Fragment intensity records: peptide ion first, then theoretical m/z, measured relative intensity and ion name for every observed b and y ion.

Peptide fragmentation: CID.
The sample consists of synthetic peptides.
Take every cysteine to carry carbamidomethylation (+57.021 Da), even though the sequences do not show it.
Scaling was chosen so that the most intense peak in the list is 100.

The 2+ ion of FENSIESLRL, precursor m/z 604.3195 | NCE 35
- m=617.3617 i=100 "y5"
- m=538.7722 i=76 "b9++"
- m=931.5208 i=57 "y8"
- m=488.3191 i=38 "y4"
- m=277.1183 i=29 "b2"
- m=730.4457 i=25 "y6"
- m=591.2773 i=23 "b5"
- m=288.2030 i=20 "y2"
- m=817.4778 i=19 "y7"
- m=391.1612 i=11 "b3"
- m=478.1932 i=9 "b4"
- m=720.3199 i=9 "b6"
- m=401.2871 i=8 "y3"
- m=530.7853 i=7 "y9++"
- m=920.4360 i=5 "b8"
- m=466.2640 i=5 "y8++"
- m=807.3519 i=2 "b7"
- m=1060.5634 i=2 "y9"
- m=1076.5371 i=1 "b9"
- m=409.2425 i=1 "y7++"
- m=309.1845 i=1 "y5++"
- m=365.7265 i=1 "y6++"

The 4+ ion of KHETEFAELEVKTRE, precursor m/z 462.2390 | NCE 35
- m=537.7931 i=100 "y9++"
- m=611.3273 i=82 "y10++"
- m=316.6899 i=52 "y5++"
- m=407.8873 i=47 "y10+++"
- m=502.2746 i=38 "y8++"
- m=437.7533 i=27 "y7++"
- m=386.6848 i=23 "b6++"
- m=607.7880 i=23 "b10++"
- m=438.5506 i=18 "b11+++"
- m=405.2092 i=18 "y3"
- m=405.5278 i=18 "b10+++"
- m=313.1506 i=15 "b5++"
- m=675.8486 i=14 "y11++"
- m=625.2940 i=11 "b5"
- m=543.2667 i=11 "b9++"
- m=533.3042 i=10 "y4"
- m=304.1616 i=10 "y2"
- m=486.7247 i=9 "b8++"
- m=358.8645 i=7 "y9+++"
- m=632.3726 i=7 "y5"
- m=422.2034 i=6 "b7++"
- m=573.2845 i=6 "y14+++"
- m=267.1557 i=5 "y4++"
- m=395.2037 i=4 "b3"
- m=761.4152 i=3 "y6"
- m=496.2514 i=3 "b4"
- m=772.3624 i=3 "b6"
- m=266.1612 i=2 "b2"
- m=248.6293 i=2 "b4++"
- m=381.2112 i=2 "y6++"
- m=566.9651 i=2 "b14+++"
- m=657.3223 i=2 "b11++"
- m=726.3724 i=2 "y12++"
- m=484.5841 i=2 "y12+++"
- m=972.4421 i=2 "b8"
- m=874.4993 i=1 "y7"
- m=203.1082 i=1 "y3++"
- m=843.3995 i=1 "b7"
- m=148.0604 i=1 "y1"
- m=527.5983 i=1 "y13+++"
- m=481.2489 i=1 "b12+++"
- m=1085.5262 i=1 "b9"
- m=211.4624 i=1 "y5+++"
- m=198.1055 i=1 "b3++"
- m=166.0887 i=1 "b4+++"
- m=362.5136 i=1 "b9+++"
- m=292.1713 i=1 "y7+++"
- m=335.1855 i=1 "y8+++"
- m=209.1029 i=1 "b5+++"
- m=1003.5419 i=1 "y8"
- m=1214.5688 i=1 "b10"
- m=721.3698 i=1 "b12++"
- m=1074.5790 i=1 "y9"
- m=178.4396 i=1 "y4+++"
- m=152.5844 i=1 "y2++"
- m=133.5842 i=1 "b2++"
- m=132.4061 i=1 "b3+++"

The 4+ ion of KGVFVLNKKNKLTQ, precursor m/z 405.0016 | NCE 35
- m=543.8351 i=100 "y9++"
- m=487.2931 i=83 "y8++"
- m=496.9681 i=54 "y13+++"
- m=432.2605 i=40 "b4"
- m=490.9767 i=31 "b13+++"
- m=362.8925 i=31 "y9+++"
- m=531.3289 i=23 "b5"
- m=507.8266 i=15 "b9++"
- m=593.3693 i=13 "y10++"
- m=666.9036 i=9 "y11++"
- m=285.1921 i=6 "b3"
- m=147.0764 i=6 "y1"
- m=444.9381 i=5 "y11+++"
- m=489.3031 i=5 "y4"
- m=430.2716 i=4 "y7++"
- m=457.2941 i=3 "b12+++"
- m=366.2242 i=3 "y6++"
- m=603.3461 i=2 "y5"
- m=248.1241 i=2 "y2"
- m=361.2082 i=2 "y3"
- m=731.4410 i=2 "y6"
- m=325.1978 i=2 "y8+++"
- m=244.4852 i=2 "y6+++"
- m=477.9609 i=2 "y12+++"
- m=322.7101 i=2 "b6++"
- m=266.1681 i=1 "b5++"
- m=302.1767 i=1 "y5++"
- m=564.8480 i=1 "b10++"
- m=644.4130 i=1 "b6"
- m=419.5994 i=1 "b11+++"
- m=685.4376 i=1 "b12++"
- m=443.7791 i=1 "b8++"
- m=186.1237 i=1 "b2"
- m=296.1885 i=1 "b8+++"
- m=245.1552 i=1 "y4++"
- m=143.0997 i=1 "b3++"
- m=216.6339 i=1 "b4++"
- m=859.5359 i=1 "y7"
- m=758.4559 i=1 "b7"
- m=287.1835 i=1 "y7+++"
- m=886.5509 i=1 "b8"
- m=716.4377 i=1 "y12++"